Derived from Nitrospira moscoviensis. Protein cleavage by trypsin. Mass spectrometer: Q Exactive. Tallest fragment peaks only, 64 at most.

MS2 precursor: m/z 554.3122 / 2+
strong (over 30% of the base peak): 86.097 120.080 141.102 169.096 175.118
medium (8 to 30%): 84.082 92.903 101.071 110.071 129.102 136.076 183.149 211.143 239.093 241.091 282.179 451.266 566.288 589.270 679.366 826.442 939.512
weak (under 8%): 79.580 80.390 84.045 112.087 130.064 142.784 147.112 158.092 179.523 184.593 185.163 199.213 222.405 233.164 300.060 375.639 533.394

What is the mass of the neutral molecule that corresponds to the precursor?
That works out to 1106.610 Da: (m/z − 1.00728) × 2.

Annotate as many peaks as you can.
y1 +R 175.118, y3 +LY 451.266, y4 +D 566.288, y5 +L 679.366, y6 +F 826.442, y7 +L 939.512, b2 +AP 169.096, b3 +L 282.179, y1-NH3 158.092, a2 141.102, internal PL-CO 183.149, internal PL 211.143, immonium L/I 86.097, immonium R-NH3 112.087, immonium F 120.080, immonium Y 136.076

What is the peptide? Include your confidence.
APLFLDLYR [very strong]

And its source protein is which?
Putative 2-oxoglutarate-Fe(II) oxygenase superfamily (NITMOv2_0492, A0A0K2G7K3), residues 85 to 93.

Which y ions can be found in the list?
y1, y3, y4, y5, y6 and y7.